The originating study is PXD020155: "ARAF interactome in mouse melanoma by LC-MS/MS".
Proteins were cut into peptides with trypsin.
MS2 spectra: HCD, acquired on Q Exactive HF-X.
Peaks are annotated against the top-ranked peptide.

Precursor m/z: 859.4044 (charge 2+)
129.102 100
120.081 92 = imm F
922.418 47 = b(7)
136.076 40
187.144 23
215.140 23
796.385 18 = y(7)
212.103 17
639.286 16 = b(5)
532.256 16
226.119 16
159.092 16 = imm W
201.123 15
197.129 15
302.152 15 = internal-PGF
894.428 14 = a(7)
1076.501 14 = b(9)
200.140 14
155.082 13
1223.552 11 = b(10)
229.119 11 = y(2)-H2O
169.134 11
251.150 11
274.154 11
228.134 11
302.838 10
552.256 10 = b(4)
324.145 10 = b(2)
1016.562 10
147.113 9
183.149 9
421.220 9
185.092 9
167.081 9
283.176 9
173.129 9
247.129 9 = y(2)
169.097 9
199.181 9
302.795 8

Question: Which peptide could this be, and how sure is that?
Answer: {"HWLDSPWPGFFTLD": 0.99}

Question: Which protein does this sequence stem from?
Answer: 2-oxoglutarate dehydrogenase complex component E1 (Ogdh, Q60597), residues 583 to 596.

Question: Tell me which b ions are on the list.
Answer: b2, b4, b5, b7, b9 and b10.

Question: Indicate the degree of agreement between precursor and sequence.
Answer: The theoretical value, m/z 859.4041, yields a relative error of +0.4 ppm.